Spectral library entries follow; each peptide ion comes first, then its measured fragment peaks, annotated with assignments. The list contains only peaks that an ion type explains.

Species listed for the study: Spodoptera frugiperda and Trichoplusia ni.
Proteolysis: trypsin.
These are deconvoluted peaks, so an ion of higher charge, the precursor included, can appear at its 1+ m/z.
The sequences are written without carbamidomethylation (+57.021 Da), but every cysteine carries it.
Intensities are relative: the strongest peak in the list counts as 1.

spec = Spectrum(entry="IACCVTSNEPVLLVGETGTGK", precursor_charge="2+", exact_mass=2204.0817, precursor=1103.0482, peak_list=[(129.102, 0.06, "y(1)-H2O"), (133.043, 0.41, "imm C(cam)"), (147.113, 0.05, "y(1)"), (157.134, 0.05, "a(2)"), (169.134, 0.04, "int(PV-CO)"), (185.129, 0.13, "b(2)"), (197.129, 0.06, "int(PV)"), (204.134, 0.14, "y(2)"), (232.076, 0.09, "int(AC)"), (232.111, 0.09, "int(CV-CO)"), (260.106, 0.09, "int(CV)"), (293.074, 0.05, "int(CC-CO)"), (305.182, 0.12, "y(3)"), (310.213, 0.12, "int(PVL)"), (321.068, 0.26, "int(CC)"), (343.143, 0.11, "int(CVT-H2O)"), (345.160, 0.32, "b(3)"), (361.154, 0.07, "int(CVT)"), (362.204, 0.19, "y(4)"), (392.105, 0.13, "int(ACC)"), (420.140, 0.20, "int(CCV)"), (423.297, 0.12, "int(PVLL)"), (432.172, 0.06, "int(TSNE)"), (445.243, 0.05, "y(5)-H2O"), (463.251, 0.37, "y(5)"), (477.198, 0.05, "a(4)"), (491.175, 0.11, "int(ACCV)"), (505.190, 0.09, "b(4)"), (521.184, 0.06, "int(CCVT)"), (522.365, 0.08, "int(PVLLV)"), (576.263, 0.08, "a(5)"), (604.257, 0.05, "b(5)"), (631.305, 0.10, "y(7)-H2O"), (649.315, 1.00, "y(7)"), (730.375, 0.06, "y(8)-H2O"), (748.384, 0.50, "y(8)"), (861.469, 0.39, "y(9)"), (974.553, 0.27, "y(10)"), (1035.423, 0.08, "b(9)"), (1152.669, 0.05, "y(12)-H2O"), (1170.674, 0.76, "y(12)"), (1281.709, 0.06, "y(13)-H2O"), (1299.719, 0.15, "y(13)"), (1413.761, 0.13, "y(14)"), (1500.792, 0.20, "y(15)"), (1583.816, 0.04, "y(16)-H2O"), (1601.839, 0.29, "y(16)"), (1700.912, 0.05, "y(17)")])
Conf.: near certain, 99%